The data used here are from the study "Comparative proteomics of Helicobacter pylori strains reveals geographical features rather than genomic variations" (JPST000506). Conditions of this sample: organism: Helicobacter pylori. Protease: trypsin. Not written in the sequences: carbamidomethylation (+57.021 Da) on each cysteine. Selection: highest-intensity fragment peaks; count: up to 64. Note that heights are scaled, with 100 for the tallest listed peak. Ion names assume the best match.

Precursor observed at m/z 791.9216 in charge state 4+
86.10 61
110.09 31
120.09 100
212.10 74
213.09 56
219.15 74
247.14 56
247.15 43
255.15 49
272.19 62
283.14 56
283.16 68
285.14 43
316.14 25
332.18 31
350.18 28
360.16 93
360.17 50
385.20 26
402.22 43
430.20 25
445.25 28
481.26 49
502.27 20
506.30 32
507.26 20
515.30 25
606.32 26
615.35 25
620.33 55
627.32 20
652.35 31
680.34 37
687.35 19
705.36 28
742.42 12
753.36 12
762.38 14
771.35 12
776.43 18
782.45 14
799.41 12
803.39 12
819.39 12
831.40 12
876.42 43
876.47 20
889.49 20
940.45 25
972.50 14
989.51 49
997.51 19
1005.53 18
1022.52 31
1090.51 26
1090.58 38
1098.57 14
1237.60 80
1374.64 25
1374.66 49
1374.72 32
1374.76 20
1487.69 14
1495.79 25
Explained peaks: y5 at 620.33 | y8 +GAQ at 876.42 | y9 +L at 989.51 | y10 +T at 1090.58 | y12 +HF at 1374.72 | b2 +VF at 247.14 | b6 at 705.36 | b9 +FLG at 1022.52 | b27++ at 1495.79 | y2-NH3 at 255.15 | y8-NH3++ at 430.20 | y9-NH3 at 972.50 | b6-H2O at 687.35 | internal PNA at 283.14 | internal FPD at 360.16
Possible sequences:
1. VFVFPDFLGLLPNAFLHFTLGAQNAYPR (prob. 90%)
Modified residues: none; Precursor mass error: -2.4 ppm; Bond coverage: 9 of 27; From protein: Triosephosphate isomerase (tpiA, Q9ZMN8); Position in protein: 37-64; Protein's organism: Helicobacter pylori; Observed mass: 3163.657 Da; Stretches of unproven order: V1-F2, V3-D6, F7-G9, L10-L16, H17-F18, G21-Q23, N24-P27